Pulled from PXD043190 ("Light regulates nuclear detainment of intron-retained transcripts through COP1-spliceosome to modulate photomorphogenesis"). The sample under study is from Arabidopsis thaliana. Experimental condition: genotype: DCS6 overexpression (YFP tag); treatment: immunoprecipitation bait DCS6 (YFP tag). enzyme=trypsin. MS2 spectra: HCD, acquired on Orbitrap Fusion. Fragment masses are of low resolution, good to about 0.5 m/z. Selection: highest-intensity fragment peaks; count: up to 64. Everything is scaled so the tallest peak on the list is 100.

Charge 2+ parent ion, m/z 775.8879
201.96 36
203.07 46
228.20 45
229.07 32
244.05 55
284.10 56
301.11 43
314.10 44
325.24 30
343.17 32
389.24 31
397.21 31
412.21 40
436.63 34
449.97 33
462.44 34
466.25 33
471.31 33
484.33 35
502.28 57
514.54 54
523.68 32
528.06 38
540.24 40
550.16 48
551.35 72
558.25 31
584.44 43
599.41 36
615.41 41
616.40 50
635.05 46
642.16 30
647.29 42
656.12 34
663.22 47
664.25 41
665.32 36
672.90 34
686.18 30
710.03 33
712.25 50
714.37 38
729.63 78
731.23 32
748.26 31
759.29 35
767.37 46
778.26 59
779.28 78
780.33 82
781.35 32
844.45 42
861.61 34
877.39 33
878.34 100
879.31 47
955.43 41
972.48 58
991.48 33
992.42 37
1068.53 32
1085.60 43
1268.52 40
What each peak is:
y(4): 466.25
b(2) +TT: 203.07
b(4) +EG: 389.24
b(5) +L: 502.28
b(6) +N: 616.40
b(8) +LD: 844.45
b(9) +Q: 972.48
b(10) +L: 1085.60
Assignment: TTEGLNLDQLNSVF
Confidence: 99%
Runners-up: nothing close
PTMs: none
Formula: C67H107N17O25
Mass error: -0.7 ppm
Intensity explained: 13%
Protein: GCN5-related N-acetyltransferase 1, chloroplastic (SNAT2, Q9C666)
Location: 63-76
Measured neutral mass: 1549.761 Da
Peptide ends: one end was not made by the enzyme
Stretches of unproven order: E3-G4, L7-D8, N11-F14